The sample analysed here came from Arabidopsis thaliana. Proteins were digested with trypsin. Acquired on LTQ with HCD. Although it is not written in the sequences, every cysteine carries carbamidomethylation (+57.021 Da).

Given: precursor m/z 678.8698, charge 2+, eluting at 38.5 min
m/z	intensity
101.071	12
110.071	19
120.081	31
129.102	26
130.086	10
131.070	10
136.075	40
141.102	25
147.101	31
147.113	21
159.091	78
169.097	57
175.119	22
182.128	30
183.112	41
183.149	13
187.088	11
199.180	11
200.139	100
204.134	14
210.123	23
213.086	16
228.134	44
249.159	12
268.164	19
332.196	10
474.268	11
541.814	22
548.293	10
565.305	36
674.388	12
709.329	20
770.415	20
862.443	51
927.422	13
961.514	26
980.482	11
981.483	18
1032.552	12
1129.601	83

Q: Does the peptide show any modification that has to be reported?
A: No reportable modification.

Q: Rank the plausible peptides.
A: QVPAVGMSLGIER (confident, 99%)

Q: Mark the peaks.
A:
101.07 → a1
141.10 → int(PA-CO)
169.10 → int(PA)
175.12 → y1
200.14 → a2
210.12 → b2-H2O
228.13 → b2
268.16 → int(VPA)
474.27 → y4
565.31 → y11++
674.39 → y6
862.44 → y8
961.51 → y9
1032.55 → y10
1129.60 → y11

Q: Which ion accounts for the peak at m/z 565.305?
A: The ion y11++ gives the peak at m/z 565.305; it corresponds to the last 11 residues (PAVGMSLGIER), charge 2+.